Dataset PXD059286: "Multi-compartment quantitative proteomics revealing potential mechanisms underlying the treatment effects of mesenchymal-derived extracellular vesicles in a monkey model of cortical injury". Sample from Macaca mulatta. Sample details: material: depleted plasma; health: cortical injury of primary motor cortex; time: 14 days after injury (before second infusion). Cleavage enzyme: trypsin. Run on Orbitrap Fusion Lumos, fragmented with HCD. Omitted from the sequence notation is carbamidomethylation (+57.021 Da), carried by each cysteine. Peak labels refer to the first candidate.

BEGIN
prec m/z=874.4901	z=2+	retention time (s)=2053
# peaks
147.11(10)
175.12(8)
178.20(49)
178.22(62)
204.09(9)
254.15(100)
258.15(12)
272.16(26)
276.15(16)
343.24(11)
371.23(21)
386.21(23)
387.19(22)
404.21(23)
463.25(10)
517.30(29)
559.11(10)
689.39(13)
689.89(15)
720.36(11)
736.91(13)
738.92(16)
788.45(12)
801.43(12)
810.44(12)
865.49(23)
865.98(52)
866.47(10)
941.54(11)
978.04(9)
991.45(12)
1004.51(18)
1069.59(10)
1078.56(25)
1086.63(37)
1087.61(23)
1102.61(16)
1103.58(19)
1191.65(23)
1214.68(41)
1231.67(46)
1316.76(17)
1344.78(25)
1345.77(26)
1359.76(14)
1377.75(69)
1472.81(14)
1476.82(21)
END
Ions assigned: 147.11 [y1 +K], 276.15 [y2 +E], 404.21 [y3 +Q], 517.30 [y4 +I], 1086.63 [y9], 1214.68 [y10 +Q], 1377.75 [y11 +Y], 689.39 [y11²⁺], 1476.82 [y12 +V], 738.92 [y12²⁺], 788.45 [y13²⁺ +V], 272.16 [b3 +ATV], 371.23 [b4 +V], 1004.51 [b9], 1103.58 [b10 +V], 1231.67 [b11 +K], 1344.78 [b12 +I], 1472.81 [b13 +Q], 736.91 [b13²⁺], 801.43 [b14²⁺ +E], 258.15 [y2-H2O], 386.21 [y3-H2O], 387.19 [y3-NH3], 1069.59 [y9-NH3], 1359.76 [y11-H2O], 254.15 [b3-H2O], 343.24 [a4], 865.49 [prec-H2O²⁺], 865.98 [prec-NH3²⁺], 463.25 [internal TVVY], 689.89 [y11²⁺ M+1], 1345.77 [b12 M+1]
Leading candidate: ATVVYQGERVKIQEK
Reliability: 99%
PTMs: none; Theoretical neutral mass: 1746.9628 Da; Precursor error: +1.6 ppm; Share of listed intensity explained: 72%; Backbone bonds with an ion: 11 of 14; Residues whose order the peaks leave open: A1-T2, G7-R9